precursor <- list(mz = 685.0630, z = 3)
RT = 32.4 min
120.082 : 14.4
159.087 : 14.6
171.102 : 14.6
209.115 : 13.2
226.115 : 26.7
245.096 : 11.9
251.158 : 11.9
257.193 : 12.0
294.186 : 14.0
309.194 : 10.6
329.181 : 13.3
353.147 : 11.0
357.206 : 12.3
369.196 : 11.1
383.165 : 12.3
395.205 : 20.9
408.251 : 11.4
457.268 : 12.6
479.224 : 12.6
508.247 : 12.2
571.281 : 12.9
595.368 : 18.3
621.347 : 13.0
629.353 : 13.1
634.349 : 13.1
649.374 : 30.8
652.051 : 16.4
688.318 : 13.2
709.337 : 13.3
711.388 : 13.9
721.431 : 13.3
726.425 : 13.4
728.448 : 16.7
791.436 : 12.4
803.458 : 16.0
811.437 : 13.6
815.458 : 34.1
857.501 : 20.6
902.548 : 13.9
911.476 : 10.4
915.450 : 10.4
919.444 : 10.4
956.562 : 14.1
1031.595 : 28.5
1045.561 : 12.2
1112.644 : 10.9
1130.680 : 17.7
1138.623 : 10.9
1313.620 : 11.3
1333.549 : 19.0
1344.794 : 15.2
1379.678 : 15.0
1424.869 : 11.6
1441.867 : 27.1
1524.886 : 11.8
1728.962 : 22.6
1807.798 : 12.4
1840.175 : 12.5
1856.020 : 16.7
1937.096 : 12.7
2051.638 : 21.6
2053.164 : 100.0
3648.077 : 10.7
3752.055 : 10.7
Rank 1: VPQVSTPTLVEVSRSLGKVG (90%)
Monoisotopic mass: 2052.1579 Da | Source protein: Albumin (ALB, P02769) | Residues: 438-457 | Organism: Bos taurus | Order taken from the database: P2-Q3, S5-T6, T8-L9, S13-G20
Assignments:
- y_19^3, 652.05
- y_14^2, 721.43
- y_8, 803.46
- y_16^2, 815.46
- y_9, 902.55
- y_10, 1031.60
- y_11-H2O, 1112.64
- y_11, 1130.68
- y_13, 1344.79
- y_14-NH3, 1424.87
- y_14, 1441.87
- y_15-H2O, 1524.89
- y_17, 1728.96
- y_19-NH3, 1937.10
- p, 2053.16

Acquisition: Biological source: Homo sapiens. The sample: run type: fraction series; strain: IHW09043; material: HLA-homozygous B lymphoblastoid cells; medium: RPMI with 15% fetal bovine serum and sodium pyruvate; extract: HLA-DQ-bound peptides (SPVL3 antibody affinity eluate); fraction: RP-HPLC fraction 23. The analysis was done without digesting the sample with a protease. The measurements were made on TripleTOF 5600.